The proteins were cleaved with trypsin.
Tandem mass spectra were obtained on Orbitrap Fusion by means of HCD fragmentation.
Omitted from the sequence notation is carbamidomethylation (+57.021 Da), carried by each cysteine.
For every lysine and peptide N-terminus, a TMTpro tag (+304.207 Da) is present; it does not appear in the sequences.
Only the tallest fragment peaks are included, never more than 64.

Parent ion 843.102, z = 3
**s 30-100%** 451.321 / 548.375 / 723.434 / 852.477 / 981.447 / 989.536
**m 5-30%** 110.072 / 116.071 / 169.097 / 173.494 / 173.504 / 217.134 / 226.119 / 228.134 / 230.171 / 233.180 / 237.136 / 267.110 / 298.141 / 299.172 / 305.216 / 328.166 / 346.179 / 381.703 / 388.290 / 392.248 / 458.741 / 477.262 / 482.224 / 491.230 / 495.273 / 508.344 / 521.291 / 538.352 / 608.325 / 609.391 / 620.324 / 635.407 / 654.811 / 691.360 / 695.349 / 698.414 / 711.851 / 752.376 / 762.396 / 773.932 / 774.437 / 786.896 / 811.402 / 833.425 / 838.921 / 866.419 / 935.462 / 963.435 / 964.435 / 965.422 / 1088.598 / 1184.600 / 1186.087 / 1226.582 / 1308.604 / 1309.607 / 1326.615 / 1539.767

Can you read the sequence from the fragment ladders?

For precursor m/z 843.102 and charge 3+: neutral mass 2526.284 Da.

y series read C-terminus first; origin at water plus a proton (19.018):
y1 451.321: +432.303 = K(+304.21)
y2 508.344: +57.023 = G
y3 609.391: +101.047 = T
y4 723.434: +114.043 = N
y5 852.477: +129.043 = E
y6 989.536: +137.059 = H
y7 1088.598: +99.062 = V
From the last y ion up to MH+: 1438.69 = a gap of unknown composition

Starting from a proton (1.007), the b series reads from the N-terminus:
b1 392.248: +391.241 = S with the terminal +304.21
b2 521.291: +129.043 = E
b3 608.325: +87.034 = S
b4 695.349: +87.024 = S
b5 752.376: +57.027 = G
b6 866.419: +114.043 = N
b7 981.447: +115.028 = D
b 1326.615: +345.168 = a gap of unknown composition

Between the cleavages of b 1326.615 and y 1088.598, by the precursor mass: 113.09 = L/I

Putting the steps together: SESSGND<345.168>LVHENTGK. This is not a full sequence. L = Leu or Ile.

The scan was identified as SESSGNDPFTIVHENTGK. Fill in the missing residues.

- PFT: calculated 345.169, observed 345.168
Total: 2526.285 Da calculated, 2526.284 Da from the precursor.

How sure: 0.99
Identified fragments: 110.072 -> immonium H; 237.136 -> int VH; 267.110 -> int HE; 305.216 -> whole tag; 328.166 -> int PFT-H2O; 346.179 -> int PFT; 392.248 -> b1; 451.321 -> y1; 495.273 -> y6 2+; 508.344 -> y2; 521.291 -> b2; 608.325 -> b3; 609.391 -> y3; 695.349 -> b4; 723.434 -> y4; 752.376 -> b5; 773.932 -> y11 2+; 774.437 -> y11 2+ isotope; 852.477 -> y5; 866.419 -> b6; 963.435 -> b7-H2O; 964.435 -> b7-H2O isotope; 981.447 -> b7; 989.536 -> y6; 1088.598 -> y7; 1308.604 -> b10-H2O; 1309.607 -> b10-H2O isotope; 1326.615 -> b10